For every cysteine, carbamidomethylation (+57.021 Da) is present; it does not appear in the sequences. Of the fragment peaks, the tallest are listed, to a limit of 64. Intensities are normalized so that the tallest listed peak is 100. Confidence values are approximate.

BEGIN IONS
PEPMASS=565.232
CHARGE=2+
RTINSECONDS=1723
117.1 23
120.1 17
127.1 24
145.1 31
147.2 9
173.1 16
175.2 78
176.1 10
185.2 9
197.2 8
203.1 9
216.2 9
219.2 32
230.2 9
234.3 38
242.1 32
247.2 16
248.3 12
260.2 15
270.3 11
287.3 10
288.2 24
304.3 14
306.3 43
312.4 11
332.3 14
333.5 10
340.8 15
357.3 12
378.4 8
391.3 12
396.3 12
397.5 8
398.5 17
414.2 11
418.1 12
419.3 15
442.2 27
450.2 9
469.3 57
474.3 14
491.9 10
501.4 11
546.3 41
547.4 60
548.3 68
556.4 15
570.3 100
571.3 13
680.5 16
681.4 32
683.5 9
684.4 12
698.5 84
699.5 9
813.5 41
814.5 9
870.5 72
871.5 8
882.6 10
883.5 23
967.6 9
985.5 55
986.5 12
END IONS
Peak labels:
- a2, 117.1
- b2-18, 127.1
- b2, 145.1
- y1, 175.2
- b3-18, 242.1
- b3, 260.2
- y2-18, 288.2
- y2, 306.3
- b5-18, 414.2
- y3, 469.3
- parent-18(2+), 556.4
- y4, 570.3
- y4+i, 571.3
- y5-18, 680.5
- y5, 698.5
- y5+i, 699.5
- y6, 813.5
- y6+i, 814.5
- y7, 870.5
- y7+i, 871.5
- y8, 985.5
- y8+i, 986.5
Peptide candidates:
#1 GSDGDQTYMR - very strong
Elemental formula: C44H68N14O19S
Intensity explained: 52%
Order not shown by the fragments: G1-S2

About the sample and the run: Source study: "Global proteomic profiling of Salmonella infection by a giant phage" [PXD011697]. Recorded for this sample: organism: Salmonella enterica serovar Typhimurium; material: cells; medium: M9CA medium with glucose. Peptides were produced with trypsin as the protease. The mass spectrometer was Orbitrap Fusion Lumos. Fragment m/z values are accurate only to about 0.5.